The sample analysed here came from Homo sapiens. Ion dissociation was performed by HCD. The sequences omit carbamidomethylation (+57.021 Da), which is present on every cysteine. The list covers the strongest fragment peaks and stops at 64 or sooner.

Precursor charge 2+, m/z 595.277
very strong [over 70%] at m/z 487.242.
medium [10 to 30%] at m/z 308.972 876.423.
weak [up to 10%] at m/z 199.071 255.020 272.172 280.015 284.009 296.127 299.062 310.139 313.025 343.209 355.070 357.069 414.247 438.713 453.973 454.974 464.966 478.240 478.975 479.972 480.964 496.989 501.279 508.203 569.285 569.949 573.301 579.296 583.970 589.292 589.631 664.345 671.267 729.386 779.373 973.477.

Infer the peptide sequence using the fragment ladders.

The precursor, m/z 595.277 with charge state 2+, has neutral mass 1188.539 Da.

y ions: C-terminus first, starting mass water plus a proton (19.018):
y2 272.172: +253.154 = tentatively P + R, order unknown
y3 343.209: +71.037 = A
y4 414.247: +71.038 = A
y5 501.279: +87.032 = S
y6 664.345: +163.066 = Y
y7 779.373: +115.028 = D
y8 876.423: +97.050 = P
y9 973.477: +97.054 = P
From: last y ion; to: whole peptide (MH+); difference: 216.07 = tentatively D + T, or E + S, order unknown

These singly charged ions give only part of the sequence: {216.07}PPDYSAA{253.154}.

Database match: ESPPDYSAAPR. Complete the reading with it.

Gap 216.07 -> ES (216.075)
Gap 253.154 -> PR (253.154)
Total: 1188.541 Da calculated, 1188.539 Da from the precursor.

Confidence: secure
Ion assignments:
mz,ion
487.242,y9(2+)
876.423,y8
501.279,y5
973.477,y9
664.345,y6
272.172,y2
414.247,y4
310.139,internal PPD
438.713,y8(2+)
508.203,b5-18
671.267,b6-18
343.209,y3
296.127,b3-18
779.373,y7
478.240,y9-18(2+)
199.071,b2-18